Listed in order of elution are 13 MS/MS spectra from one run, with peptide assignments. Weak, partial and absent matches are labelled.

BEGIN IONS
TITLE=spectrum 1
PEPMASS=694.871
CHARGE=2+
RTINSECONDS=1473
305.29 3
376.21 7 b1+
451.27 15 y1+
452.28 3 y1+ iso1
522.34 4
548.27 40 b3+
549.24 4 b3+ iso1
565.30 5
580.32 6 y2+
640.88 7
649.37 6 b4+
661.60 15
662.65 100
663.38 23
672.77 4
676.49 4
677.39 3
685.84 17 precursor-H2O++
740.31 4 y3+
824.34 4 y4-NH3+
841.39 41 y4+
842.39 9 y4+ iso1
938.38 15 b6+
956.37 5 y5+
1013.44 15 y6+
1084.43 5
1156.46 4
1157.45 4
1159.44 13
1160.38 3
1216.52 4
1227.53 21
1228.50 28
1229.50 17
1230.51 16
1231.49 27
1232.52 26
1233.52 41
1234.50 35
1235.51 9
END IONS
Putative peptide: (tmtpro)-AGDTC(cam)EK(tmtpro)
Probability correct: 99%
Modified residues: a TMTpro tag on the N-terminus, carbamidomethylation on C5 and a TMTpro tag on K7 | Source protein: Serine incorporator 5 (SERINC5, Q86VE9)

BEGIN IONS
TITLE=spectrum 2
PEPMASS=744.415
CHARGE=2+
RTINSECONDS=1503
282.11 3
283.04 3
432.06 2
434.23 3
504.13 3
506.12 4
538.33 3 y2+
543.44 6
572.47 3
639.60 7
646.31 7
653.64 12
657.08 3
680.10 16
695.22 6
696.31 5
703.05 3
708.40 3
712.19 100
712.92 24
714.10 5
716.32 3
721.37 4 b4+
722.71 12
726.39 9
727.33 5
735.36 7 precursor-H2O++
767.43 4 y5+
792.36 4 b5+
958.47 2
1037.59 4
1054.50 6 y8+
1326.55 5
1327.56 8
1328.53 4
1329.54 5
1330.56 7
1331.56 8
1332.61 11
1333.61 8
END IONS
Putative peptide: (tmtpro)-EGTEASASK(tmtpro)
Probability correct: 90%
Modified residues: a TMTpro tag on the N-terminus and a TMTpro tag on K9 | Source protein: Signal peptide peptidase (HM13, Q8TCT9)

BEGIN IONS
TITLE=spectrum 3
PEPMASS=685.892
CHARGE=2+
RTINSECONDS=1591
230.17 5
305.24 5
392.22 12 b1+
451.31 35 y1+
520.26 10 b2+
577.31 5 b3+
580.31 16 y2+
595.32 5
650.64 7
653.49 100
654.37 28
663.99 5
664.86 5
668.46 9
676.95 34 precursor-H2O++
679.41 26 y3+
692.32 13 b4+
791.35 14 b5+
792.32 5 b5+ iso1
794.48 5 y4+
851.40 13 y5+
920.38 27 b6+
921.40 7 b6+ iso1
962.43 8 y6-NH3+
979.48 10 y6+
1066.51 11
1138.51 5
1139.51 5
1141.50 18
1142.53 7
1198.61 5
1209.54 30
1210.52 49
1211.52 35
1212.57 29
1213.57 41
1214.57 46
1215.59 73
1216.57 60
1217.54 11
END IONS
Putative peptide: (tmtpro)-SQGDVEK(tmtpro)
Probability correct: 99%
Modified residues: a TMTpro tag on the N-terminus and a TMTpro tag on K7 | Source protein: Ankyrin repeat and SAM domain-containing protein 1A (ANKS1A, Q92625)

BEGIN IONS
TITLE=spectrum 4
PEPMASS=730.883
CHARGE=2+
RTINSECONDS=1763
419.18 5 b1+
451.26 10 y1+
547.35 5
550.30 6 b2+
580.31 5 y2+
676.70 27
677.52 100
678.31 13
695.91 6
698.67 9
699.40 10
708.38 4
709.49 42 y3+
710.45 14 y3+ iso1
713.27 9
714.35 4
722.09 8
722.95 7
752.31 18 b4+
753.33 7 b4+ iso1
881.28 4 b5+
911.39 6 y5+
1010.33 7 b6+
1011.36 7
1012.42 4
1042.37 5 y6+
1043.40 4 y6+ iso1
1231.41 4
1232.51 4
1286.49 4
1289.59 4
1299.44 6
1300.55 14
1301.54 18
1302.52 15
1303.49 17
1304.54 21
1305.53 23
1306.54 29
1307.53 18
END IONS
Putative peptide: (tmtpro)-NMSDEEK(tmtpro)
Probability correct: 99%
Modified residues: a TMTpro tag on the N-terminus and a TMTpro tag on K7 | Source protein: Tetratricopeptide repeat protein 1 (TTC1, Q99614)

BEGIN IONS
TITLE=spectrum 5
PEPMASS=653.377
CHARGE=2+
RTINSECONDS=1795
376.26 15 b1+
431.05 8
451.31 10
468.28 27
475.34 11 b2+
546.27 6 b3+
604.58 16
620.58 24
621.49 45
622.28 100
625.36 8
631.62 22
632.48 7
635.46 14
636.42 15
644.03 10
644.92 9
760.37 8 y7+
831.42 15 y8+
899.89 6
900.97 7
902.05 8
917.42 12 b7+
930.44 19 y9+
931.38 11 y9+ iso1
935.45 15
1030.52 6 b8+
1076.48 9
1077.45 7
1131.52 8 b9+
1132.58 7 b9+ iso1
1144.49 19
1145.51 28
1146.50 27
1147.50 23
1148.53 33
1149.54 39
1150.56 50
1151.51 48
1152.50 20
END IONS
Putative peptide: (tmtpro)-AVAGQGELTR
Probability correct: 90%
Modified residues: a TMTpro tag on the N-terminus | Source protein: Cingulin (CGN, Q9P2M7)

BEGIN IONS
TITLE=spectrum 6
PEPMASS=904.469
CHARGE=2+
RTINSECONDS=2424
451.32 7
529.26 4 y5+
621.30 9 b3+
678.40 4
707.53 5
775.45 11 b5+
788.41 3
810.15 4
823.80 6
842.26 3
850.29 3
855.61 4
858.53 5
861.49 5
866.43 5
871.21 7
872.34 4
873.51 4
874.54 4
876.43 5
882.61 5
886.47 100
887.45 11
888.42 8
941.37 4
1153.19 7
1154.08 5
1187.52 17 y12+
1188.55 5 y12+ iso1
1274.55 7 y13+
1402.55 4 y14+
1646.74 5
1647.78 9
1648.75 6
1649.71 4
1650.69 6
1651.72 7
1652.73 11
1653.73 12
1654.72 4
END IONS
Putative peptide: (tmtpro)-TQSPGGC(cam)SAEAVLAR
Probability correct: 90%
Modified residues: a TMTpro tag on the N-terminus and carbamidomethylation on C7 | Source protein: Protein HEXIM2 (HEXIM2, Q96MH2)

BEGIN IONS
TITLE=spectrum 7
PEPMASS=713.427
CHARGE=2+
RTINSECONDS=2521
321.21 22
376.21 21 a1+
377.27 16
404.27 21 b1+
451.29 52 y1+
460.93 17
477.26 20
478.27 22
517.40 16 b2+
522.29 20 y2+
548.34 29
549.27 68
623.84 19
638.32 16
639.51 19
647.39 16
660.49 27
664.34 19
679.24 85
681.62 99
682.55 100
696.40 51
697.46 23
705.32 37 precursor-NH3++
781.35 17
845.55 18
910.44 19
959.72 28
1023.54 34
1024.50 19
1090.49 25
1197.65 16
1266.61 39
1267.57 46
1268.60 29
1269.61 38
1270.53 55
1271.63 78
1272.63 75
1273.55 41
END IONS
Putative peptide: (tmtpro)-VIEEEAK(tmtpro)
Probability correct: 90%
Modified residues: a TMTpro tag on the N-terminus and a TMTpro tag on K7 | Source protein: Cone cGMP-specific 3',5'-cyclic phosphodiesterase subunit alpha' (PDE6C, P51160)

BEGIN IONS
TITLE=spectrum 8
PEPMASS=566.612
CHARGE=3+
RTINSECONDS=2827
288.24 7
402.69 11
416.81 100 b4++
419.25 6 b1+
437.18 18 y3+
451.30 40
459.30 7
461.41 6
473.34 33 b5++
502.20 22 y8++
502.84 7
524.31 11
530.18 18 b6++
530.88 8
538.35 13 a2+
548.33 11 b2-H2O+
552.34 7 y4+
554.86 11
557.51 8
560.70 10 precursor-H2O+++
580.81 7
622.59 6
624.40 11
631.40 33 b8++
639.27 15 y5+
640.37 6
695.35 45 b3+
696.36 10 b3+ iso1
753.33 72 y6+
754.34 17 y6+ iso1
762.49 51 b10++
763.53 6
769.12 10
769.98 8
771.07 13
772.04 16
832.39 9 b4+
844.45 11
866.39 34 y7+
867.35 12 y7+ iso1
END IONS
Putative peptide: (tmtpro)-NFEHLNSDFDR
Probability correct: 99%
Modified residues: a TMTpro tag on the N-terminus | Source protein: NADP-dependent malic enzyme (ME1, P48163)

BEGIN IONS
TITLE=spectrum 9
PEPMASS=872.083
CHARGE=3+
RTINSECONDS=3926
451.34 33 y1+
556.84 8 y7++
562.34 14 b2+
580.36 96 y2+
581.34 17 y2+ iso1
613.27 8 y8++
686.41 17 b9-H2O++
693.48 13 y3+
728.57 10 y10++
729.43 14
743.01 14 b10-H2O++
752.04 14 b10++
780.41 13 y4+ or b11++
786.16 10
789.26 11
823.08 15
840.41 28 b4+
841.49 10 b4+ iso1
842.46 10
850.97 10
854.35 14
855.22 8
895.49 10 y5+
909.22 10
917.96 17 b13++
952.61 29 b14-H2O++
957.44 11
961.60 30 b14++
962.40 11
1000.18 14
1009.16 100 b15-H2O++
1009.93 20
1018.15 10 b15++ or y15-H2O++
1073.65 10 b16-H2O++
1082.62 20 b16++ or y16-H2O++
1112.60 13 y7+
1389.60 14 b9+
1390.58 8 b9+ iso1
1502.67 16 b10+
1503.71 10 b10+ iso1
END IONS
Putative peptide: (tmtpro)-QEFMDGM(ox)TELGC(cam)DSIEK(tmtpro)
Probability correct: 85%
Lower-ranked matches: (tmtpro)-QEFM(ox)DGMTELGC(cam)DSIEK(tmtpro) (prob. 15%)
Positional isomers that this scan does not fully resolve.
Modified residues: a TMTpro tag on the N-terminus, oxidation on M7, carbamidomethylation on C12 and a TMTpro tag on K17 | Source protein: DCN1-like protein 1 (DCUN1D1, Q96GG9)

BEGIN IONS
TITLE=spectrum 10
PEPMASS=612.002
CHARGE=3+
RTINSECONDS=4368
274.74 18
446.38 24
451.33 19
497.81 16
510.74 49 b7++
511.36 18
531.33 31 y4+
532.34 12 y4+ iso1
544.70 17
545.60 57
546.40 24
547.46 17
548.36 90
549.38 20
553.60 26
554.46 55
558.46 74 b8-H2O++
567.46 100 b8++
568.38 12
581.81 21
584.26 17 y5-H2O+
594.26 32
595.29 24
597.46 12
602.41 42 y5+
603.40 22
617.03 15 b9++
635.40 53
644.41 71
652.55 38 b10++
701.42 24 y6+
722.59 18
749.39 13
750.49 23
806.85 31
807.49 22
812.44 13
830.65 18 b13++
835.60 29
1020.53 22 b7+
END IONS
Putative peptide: (tmtpro)-VTDDGVELVAENLR
Probability correct: 90%
Modified residues: a TMTpro tag on the N-terminus | Source protein: F-box/LRR-repeat protein 16 (FBXL16, Q8N461)

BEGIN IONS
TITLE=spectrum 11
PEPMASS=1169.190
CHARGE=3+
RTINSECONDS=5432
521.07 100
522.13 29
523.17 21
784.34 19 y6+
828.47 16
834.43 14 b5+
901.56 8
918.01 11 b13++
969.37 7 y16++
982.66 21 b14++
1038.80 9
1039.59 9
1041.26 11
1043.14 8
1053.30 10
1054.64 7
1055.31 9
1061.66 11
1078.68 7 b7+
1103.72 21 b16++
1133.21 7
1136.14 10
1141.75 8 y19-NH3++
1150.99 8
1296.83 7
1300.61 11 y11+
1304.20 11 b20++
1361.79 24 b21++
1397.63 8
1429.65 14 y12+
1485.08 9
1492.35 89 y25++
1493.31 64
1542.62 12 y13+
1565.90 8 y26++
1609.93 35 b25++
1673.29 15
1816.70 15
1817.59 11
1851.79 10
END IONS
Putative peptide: (tmtpro)-AFPVDMLENC(cam)SHEELENSAEDYMSDLR
Probability correct: 90%
Modified residues: a TMTpro tag on the N-terminus and carbamidomethylation on C10 | Source protein: Soluble lamin-associated protein of 75 kDa (FAM169A, Q9Y6X4)

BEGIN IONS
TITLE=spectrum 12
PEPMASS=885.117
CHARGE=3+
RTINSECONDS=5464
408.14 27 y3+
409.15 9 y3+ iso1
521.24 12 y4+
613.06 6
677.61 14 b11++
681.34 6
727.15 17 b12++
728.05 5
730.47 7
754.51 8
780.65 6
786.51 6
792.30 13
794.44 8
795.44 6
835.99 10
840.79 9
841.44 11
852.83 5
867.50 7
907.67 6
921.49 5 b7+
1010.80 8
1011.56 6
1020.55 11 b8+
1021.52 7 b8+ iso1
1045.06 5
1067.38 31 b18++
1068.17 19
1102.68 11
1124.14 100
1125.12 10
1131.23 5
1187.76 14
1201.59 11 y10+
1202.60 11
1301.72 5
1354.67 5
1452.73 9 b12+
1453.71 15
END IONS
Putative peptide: (tmtpro)-EGQGSSAVGFEVPQQDVILPEY
Probability correct: 60%

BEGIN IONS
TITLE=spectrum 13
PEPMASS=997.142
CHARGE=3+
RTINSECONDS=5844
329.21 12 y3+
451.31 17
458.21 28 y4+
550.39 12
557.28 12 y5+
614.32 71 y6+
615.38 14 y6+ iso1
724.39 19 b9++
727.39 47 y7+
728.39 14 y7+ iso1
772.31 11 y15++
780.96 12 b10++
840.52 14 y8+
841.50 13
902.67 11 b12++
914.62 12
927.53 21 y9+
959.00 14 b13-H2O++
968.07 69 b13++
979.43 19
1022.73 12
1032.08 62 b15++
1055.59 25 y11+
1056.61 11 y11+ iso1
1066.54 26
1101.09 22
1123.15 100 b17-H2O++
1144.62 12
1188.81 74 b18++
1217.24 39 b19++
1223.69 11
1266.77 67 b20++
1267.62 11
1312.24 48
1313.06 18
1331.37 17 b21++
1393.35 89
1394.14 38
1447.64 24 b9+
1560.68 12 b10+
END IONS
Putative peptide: (tmtpro)-EEDYYNDDVLDQMGASILGVEGPR
Probability correct: 90%
Modified residues: a TMTpro tag on the N-terminus | Source protein: NLR family member X1 (NLRX1, Q86UT6)

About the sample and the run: The sample originates from Homo sapiens. Digestion: trypsin. Fragmentation: CID; instrument: Orbitrap Eclipse. Fragments were measured at unit resolution, so match them within 0.5 m/z.